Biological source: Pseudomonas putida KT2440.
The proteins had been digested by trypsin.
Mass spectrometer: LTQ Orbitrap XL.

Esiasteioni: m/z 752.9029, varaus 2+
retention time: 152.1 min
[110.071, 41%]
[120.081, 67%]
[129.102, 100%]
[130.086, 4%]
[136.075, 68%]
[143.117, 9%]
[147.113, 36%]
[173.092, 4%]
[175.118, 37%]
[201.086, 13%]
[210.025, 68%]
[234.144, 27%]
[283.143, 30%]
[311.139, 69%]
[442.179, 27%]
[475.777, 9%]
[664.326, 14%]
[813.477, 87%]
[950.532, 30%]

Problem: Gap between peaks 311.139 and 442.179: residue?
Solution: Subtraction gives 131.040, which matches the residue mass of methionine (M) (131.040).

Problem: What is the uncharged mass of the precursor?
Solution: 1503.791 Da, the result of (m/z minus 1.00728) times 2.

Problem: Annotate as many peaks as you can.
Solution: 147.11 [y1 +K] | 234.14 [y2 +S] | 813.48 [y7] | 950.53 [y8 +H] | 475.78 [y8++] | 311.14 [b2 +YF] | 442.18 [b3 +M] | 129.10 [y1-H2O] | 130.09 [y1-NH3] | 283.14 [a2] | 110.07 [Imm-H] | 120.08 [Imm-F] | 136.08 [Imm-Y]

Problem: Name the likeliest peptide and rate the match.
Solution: YFMLHPQQILSK (99%)

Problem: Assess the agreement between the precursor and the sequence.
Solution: Computed m/z 752.9027, giving +0.3 ppm error.

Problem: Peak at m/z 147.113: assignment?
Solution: The ion at m/z 147.113 is y1, corresponding to the last residue (K), charge 1+.